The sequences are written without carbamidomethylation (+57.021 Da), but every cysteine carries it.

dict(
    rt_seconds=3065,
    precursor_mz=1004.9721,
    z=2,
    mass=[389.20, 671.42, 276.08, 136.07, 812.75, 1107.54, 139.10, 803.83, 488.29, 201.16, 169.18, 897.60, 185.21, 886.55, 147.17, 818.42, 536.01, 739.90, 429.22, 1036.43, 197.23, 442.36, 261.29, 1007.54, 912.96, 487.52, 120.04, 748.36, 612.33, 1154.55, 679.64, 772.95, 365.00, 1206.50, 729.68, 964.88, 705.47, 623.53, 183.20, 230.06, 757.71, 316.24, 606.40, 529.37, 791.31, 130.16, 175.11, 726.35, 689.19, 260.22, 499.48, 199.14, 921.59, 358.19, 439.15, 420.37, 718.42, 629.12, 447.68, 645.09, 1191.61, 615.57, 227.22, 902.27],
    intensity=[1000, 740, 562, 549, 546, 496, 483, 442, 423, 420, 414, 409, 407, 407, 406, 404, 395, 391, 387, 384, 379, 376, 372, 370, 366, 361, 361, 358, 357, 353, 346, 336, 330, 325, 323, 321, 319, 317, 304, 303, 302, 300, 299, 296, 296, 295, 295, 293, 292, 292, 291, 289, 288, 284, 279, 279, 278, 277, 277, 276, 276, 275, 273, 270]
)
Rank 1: CDLVTDVVCEFPELQGK (almost certain, 99%)
Modifications: only the fixed ones | Formula: C86H137N21O30S2 | Calculated monoisotopic mass: 2007.9282 Da | Error: +0.7 ppm | Bonds covered: 8 of 16 | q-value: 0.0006
Peaks accounted for:
120.04: imm(F)
130.16: y1-NH3
147.17: y1
276.08: b2
389.20: b3
488.29: b4
671.42: y6
818.42: y7
1107.54: y9
1191.61: b10
1206.50: y10

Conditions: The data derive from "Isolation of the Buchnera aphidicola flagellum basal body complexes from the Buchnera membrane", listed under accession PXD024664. Sample organism: Buchnera aphidicola str. APS (Acyrthosiphon pisum). Sample details: strain: APS (symbiont of Acyrthosiphon pisum); material: Buchnera cells isolated from pea aphids; host: Acyrthosiphon pisum line LSR1, 4th instar. Digestion protease: trypsin. These spectra were measured on Orbitrap Fusion. Fragment m/z values are accurate only to about 0.5.